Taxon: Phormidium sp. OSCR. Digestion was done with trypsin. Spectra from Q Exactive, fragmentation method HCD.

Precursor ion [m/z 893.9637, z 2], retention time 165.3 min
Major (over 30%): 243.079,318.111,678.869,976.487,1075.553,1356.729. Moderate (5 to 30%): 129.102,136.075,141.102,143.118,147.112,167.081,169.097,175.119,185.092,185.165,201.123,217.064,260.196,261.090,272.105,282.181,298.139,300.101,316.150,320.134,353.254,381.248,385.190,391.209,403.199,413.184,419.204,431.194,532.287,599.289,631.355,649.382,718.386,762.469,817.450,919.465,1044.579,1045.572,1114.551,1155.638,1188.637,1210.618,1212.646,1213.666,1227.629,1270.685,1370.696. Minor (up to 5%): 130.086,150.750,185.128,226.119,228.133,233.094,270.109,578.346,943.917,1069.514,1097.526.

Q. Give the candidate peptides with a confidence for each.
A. EMGIPAIVGC[Carbamidomethyl]GNATGVLK (prob. 99%)

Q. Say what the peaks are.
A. 129.102 [y1-H2O], 130.086 [y1-NH3], 141.102 [internal PA-CO], 147.112 [y1], 169.097 [internal PA], 185.128 [internal AI], 233.094 [a2], 243.079 [b2-H2O], 260.196 [y2], 261.090 [b2], 282.181 [internal IPA], 300.101 [b3-H2O], 318.111 [b3], 381.248 [internal PAIV], 403.199 [a4], 413.184 [b4-H2O], 431.194 [b4], 599.289 [b6], 678.869 [y14²⁺], 919.465 [y9], 976.487 [y10], 1075.553 [y11], 1188.637 [y12], 1356.729 [y14]

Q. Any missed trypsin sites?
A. No.

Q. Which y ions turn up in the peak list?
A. y1, y2, y9, y10, y11, y12 and y14.

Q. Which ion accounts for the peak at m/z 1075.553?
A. The peak at m/z 1075.553 comes from y11, that is, the last 11 residues (VGCGNATGVLK), charge 1+.

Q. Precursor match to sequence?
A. The calculated value is m/z 893.9631, and the resulting error is +0.6 ppm.